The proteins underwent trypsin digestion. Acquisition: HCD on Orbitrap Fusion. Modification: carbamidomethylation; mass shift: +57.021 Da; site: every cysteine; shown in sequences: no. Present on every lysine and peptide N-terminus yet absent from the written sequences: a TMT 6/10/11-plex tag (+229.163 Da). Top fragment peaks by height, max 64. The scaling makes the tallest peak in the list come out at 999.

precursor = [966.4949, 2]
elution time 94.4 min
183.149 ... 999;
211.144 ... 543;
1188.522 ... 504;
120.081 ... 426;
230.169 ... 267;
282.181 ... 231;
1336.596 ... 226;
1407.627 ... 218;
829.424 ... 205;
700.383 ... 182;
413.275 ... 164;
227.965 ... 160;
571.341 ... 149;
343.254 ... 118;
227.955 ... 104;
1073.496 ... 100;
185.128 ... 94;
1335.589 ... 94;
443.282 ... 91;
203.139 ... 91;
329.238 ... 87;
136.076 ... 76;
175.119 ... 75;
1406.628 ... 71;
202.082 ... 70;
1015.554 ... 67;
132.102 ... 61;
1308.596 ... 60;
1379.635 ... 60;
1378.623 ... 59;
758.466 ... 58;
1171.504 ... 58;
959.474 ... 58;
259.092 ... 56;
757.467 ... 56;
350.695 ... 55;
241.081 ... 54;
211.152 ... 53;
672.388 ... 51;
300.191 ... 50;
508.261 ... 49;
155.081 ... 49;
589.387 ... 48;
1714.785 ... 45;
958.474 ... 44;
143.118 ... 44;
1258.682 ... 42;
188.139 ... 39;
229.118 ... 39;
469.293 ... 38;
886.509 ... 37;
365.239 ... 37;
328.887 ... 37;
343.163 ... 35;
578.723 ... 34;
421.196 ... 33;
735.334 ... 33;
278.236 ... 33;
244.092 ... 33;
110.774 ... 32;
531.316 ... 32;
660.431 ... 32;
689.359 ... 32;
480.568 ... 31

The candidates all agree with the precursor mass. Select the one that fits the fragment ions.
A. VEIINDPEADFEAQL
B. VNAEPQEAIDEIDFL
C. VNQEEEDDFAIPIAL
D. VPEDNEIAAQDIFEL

C
A count of matched b and y ions gives 2 for A, 3 for B, 13 for C and 2 for D.

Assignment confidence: confident
Fragment annotation:
| m/z | ion |
|---|---|
| 120.081 | Imm-F |
| 132.102 | y1 |
| 185.128 | y2-H2O |
| 203.139 | y2 |
| 230.169 | intact tag |
| 282.181 | int AIP |
| 329.238 | b1 |
| 413.275 | y4 |
| 443.282 | b2 |
| 571.341 | b3 |
| 672.388 | a4 |
| 700.383 | b4 |
| 829.424 | b5 |
| 958.474 | b6 |
| 1073.496 | b7 |
| 1171.504 | b8-NH3 |
| 1188.522 | b8 |
| 1335.589 | b9 |
| 1406.628 | b10 |